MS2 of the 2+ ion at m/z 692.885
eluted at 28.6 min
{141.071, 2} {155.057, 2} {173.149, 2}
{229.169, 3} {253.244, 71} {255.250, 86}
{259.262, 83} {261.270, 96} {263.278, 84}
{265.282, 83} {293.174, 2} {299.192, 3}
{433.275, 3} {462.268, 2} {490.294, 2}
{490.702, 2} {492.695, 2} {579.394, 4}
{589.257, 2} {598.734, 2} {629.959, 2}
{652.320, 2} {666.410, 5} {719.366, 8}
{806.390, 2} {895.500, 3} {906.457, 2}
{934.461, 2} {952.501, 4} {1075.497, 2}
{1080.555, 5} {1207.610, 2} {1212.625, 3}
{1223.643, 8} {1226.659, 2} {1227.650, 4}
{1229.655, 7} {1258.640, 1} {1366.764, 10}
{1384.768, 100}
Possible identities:
1) (tmtpro)-QGNDSQK(tmtpro)	90%
Theoretical neutral mass: 1383.7603 Da | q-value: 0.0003 | Neutral mass: 1383.755 Da
Peaks accounted for:
m/z 1384.768: precursor
m/z 719.366: b4
m/z 666.410: y3
m/z 952.501: y6
m/z 433.275: b1
m/z 806.390: b5
m/z 490.294: b2
m/z 934.461: b6
m/z 906.457: a6

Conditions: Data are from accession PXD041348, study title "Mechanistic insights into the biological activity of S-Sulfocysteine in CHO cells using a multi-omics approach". The specimen is from Cricetulus griseus. The study examines how S-sulfocysteine, a cysteine derivative used in feeds, is taken up and metabolized by antibody-producing CHO-K1 GS cells during a fed-batch process. Cells fed cysteine or S-sulfocysteine were sampled over culture days for metabolomics and TMT-based proteomics. These runs are high-pH fractions of one TMT-multiplexed day-10 proteome sample. Sample conditions: run type: fraction series; strain: CHO-K1 GS; material: cells; extract: tryptic peptides, high pH reversed-phase fraction; fraction: fraction 2. The digesting enzyme was trypsin. The data come from timsTOF Pro.